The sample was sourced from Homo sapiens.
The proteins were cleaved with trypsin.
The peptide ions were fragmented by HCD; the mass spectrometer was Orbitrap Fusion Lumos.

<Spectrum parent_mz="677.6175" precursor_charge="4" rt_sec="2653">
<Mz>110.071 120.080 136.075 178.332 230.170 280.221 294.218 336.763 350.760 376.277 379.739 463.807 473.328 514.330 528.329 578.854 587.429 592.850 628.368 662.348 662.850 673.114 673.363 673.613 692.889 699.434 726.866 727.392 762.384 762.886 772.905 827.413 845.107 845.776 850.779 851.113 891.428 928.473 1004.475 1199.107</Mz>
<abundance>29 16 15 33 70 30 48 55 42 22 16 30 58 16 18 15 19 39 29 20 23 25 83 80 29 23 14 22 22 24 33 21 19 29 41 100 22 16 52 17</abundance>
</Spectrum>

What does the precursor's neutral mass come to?
2706.441 Da. Working: subtract the proton mass 1.00728 from the m/z, then multiply by 4.

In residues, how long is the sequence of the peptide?
Residues: 16.

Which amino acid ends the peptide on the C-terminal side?
Lysine [K].

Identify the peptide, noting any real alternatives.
{"[+229.1629]-K[+229.1629]LPEEEAEC[+57.0215]YFHSRPK[+229.1629]": "99%"}

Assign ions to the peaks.
immonium H at 110.07; immonium F at 120.08; immonium Y at 136.08; cleaved tag at 230.17; b1^2 at 294.22; b2^2 at 350.76; y1 at 376.28; b4^2 at 463.81; y2 at 473.33; b5^2 at 528.33; b1 at 587.43; b6^2 at 592.85; b7^2 at 628.37; y8^2 at 662.35; y8^2 M+1 at 662.85; precursor-H2O^4 at 673.11; precursor-NH3^4 at 673.36; precursor-NH3^4 M+1 at 673.61; b8^2 at 692.89; y4-NH3 at 699.43; y9^2 at 726.87; y10^2 at 762.38; y10^2 M+1 at 762.89; b9^2 at 772.91; y12^2 at 891.43; y14^2 at 1004.48

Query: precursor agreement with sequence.
Compared with the calculated m/z (677.6175), the error amounts to 0.0 ppm.

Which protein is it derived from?
Pyridoxine-5'-phosphate oxidase (PNPO, Q9NVS9), residues 148 to 163.

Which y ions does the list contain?
y1, y2, y8, y9, y10, y12 and y14.